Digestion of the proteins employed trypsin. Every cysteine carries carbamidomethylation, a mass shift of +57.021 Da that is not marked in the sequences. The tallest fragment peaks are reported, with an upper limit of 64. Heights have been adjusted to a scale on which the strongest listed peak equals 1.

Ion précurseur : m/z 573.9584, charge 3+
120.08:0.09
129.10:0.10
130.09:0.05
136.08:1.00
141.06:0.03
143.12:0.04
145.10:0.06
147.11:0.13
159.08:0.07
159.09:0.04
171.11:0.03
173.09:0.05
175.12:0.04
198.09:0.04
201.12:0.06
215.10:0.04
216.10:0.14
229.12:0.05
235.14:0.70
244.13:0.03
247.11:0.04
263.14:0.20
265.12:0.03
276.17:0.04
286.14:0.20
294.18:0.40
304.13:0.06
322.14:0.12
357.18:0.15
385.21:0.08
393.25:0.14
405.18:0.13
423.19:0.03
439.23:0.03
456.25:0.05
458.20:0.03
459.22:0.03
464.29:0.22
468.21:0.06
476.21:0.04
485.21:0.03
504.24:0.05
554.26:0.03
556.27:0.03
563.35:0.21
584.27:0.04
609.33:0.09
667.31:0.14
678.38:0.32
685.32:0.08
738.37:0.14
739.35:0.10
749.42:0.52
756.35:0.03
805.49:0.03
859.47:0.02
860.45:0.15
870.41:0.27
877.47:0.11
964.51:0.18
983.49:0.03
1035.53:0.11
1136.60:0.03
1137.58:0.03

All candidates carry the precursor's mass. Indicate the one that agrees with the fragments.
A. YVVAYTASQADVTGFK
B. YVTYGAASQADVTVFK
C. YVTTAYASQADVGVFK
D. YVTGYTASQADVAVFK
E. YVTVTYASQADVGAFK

D, sequence YVTGYTASQADVAVFK.

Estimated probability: 0.99
Explained peaks:
mz,ion
136.08,immonium Y
235.14,a2
749.42,y7
294.18,y2
678.38,y6
464.29,y4
563.35,y5
286.14,int(ADV)
263.14,b2
964.51,y9
860.45,y8-NH3
357.18,int(ADVA)
393.25,y3
216.10,int(SQ)
667.31,b6-H2O
147.11,y1
322.14,int(TGY)
877.47,y8
129.10,y1-H2O
120.08,immonium F
385.21,int(DVAV)
685.32,b6
159.08,int(TG)
145.10,int(TA-CO)
304.13,int(TGY-H2O)
201.12,int(VT)
130.09,y1-NH3
173.09,int(TA)
276.17,y2-H2O
143.12,int(VA-CO)
215.10,int(DV)
584.27,b5
247.11,int(YT-H2O)
198.09,int(SQ-H2O)
141.06,int(TG-H2O)
171.11,int(VA)
265.12,int(YT)
756.35,b7
1136.60,y11
859.47,y8-H2O